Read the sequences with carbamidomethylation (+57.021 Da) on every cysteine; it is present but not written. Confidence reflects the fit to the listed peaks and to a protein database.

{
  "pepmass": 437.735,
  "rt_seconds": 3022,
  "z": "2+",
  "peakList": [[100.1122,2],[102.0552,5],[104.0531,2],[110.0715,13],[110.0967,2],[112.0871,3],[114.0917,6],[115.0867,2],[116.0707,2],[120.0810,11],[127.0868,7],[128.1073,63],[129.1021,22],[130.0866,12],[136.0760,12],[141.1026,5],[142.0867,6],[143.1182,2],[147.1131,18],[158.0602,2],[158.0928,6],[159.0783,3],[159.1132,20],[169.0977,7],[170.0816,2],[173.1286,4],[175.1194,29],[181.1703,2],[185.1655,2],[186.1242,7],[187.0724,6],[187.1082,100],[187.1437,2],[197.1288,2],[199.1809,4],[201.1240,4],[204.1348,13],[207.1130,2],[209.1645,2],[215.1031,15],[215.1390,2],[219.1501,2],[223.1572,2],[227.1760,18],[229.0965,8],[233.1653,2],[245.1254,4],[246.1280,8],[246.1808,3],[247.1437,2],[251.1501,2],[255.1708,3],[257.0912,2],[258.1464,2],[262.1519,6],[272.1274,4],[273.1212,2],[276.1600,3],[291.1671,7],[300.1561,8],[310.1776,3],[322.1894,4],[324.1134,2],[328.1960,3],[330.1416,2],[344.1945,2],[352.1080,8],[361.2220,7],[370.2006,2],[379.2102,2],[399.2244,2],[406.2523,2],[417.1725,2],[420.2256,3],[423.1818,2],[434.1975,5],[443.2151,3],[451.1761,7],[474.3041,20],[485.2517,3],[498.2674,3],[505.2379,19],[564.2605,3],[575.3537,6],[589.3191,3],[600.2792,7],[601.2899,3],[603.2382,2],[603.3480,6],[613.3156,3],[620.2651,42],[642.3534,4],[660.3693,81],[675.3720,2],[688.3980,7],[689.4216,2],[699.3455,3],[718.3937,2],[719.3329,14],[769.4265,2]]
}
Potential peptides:
1) DVGELVSR | 0.99
Modified residues: none
Molecular formula: C36H63N11O14
Intensity explained: 37%
Backbone bonds with an ion: 6 of 7
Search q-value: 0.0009
Stretches of unproven order: D1-V2
Peak labels: 102.0552 = immonium E, 112.0871 = immonium R-NH3, 158.0928 = y1-NH3, 175.1194 = y1, 187.1082 = a2, 215.1031 = b2, 245.1254 = y2-NH3, 262.1519 = y2, 272.1274 = b3, 300.1561 = internal GEL, 344.1945 = y3-NH3, 361.2220 = y3, 399.2244 = internal VGEL, 474.3041 = y4, 603.3480 = y5, 613.3156 = b6, 642.3534 = y6-H2O, 660.3693 = y6

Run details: Sample species: Bombyx mori. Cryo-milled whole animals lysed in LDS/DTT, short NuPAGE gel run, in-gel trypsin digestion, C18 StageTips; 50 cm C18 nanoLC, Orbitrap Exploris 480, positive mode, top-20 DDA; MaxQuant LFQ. Proteins were proteolysed with trypsin. Measured on Orbitrap Exploris 480 (HCD).